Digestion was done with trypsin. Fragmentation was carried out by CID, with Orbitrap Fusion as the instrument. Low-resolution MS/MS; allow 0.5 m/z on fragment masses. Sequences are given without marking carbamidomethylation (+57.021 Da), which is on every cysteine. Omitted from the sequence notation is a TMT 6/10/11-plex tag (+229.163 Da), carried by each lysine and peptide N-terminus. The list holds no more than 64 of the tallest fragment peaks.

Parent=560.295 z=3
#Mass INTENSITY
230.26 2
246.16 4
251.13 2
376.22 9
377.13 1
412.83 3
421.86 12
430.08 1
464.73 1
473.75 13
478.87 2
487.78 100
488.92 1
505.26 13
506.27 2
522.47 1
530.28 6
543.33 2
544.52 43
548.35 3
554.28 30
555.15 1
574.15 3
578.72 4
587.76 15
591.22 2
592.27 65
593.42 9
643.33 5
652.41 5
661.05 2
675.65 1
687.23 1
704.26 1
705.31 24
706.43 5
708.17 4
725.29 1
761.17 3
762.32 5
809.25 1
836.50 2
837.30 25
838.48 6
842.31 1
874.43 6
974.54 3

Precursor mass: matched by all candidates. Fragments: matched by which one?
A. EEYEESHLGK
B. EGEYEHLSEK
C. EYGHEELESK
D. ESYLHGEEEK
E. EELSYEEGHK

Choice B, EGEYEHLSEK. Matched b and y fragment ions: 4 for A, 14 for B, 9 for C, 7 for D and 4 for E.

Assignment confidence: very high
Fragment annotation: 376.22 y1, 377.13 y1 M+1, 412.83 y5-H2O^2, 421.86 y5^2, 487.78 b6^2, 505.26 y2, 506.27 y2 M+1, 544.52 b7^2, 554.28 precursor-H2O^3, 578.72 b8-H2O^2, 587.76 b8^2, 592.27 y3, 593.42 y3 M+1, 643.33 b9-H2O^2, 661.05 y9^2, 705.31 y4, 706.43 y4 M+1, 708.17 b4, 837.30 b5, 838.48 b5 M+1